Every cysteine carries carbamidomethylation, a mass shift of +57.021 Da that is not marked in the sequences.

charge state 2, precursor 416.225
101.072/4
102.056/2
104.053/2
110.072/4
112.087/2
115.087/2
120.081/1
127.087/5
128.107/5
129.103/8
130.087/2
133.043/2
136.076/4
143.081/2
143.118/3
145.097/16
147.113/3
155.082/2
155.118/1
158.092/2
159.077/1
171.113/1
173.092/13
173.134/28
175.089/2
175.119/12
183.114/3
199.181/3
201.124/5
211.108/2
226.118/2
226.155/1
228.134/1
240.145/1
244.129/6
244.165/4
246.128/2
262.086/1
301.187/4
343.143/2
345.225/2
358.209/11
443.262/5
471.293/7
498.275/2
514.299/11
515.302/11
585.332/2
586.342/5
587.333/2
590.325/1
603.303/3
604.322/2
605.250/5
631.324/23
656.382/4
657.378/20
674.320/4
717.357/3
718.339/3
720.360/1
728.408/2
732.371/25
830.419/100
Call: VTCIGGPK
Est. probability: 0.99
PTMs: only the fixed ones; Intensity explained: 24%; Cleavages seen: 7 of 7; Protein match: H(+)-transporting two-sector ATPase (Tb04.5E12.370, Q580D6); Location: 387-394; Protein's organism: Trypanosoma brucei
Fragment assignments: 147.113 [y1], 244.165 [y2], 301.187 [y3], 358.209 [y4], 471.293 [y5], 631.324 [y6], 732.371 [y7], 201.124 [b2], 129.103 [y1-H2O], 130.087 [y1-NH3], 226.155 [y2-H2O], 183.114 [b2-H2O], 343.143 [b3-H2O], 228.134 [internal IGG], 133.043 [Imm-C(cam)]

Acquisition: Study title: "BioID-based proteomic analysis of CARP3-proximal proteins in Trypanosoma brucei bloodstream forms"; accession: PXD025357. Sampled organism(s): Trypanosoma brucei. BioID streptavidin enrichment; short SDS-PAGE single band, reduction, alkylation, in-gel trypsin digest; nanoLC C18 108 min gradient on Q Exactive, positive mode, top-12 data-dependent HCD. Sample conditions: material: cells; time: bloodstream form. Digest: trypsin. Acquisition instrument: Q Exactive. Note that fragments of known charge are reported as if singly charged.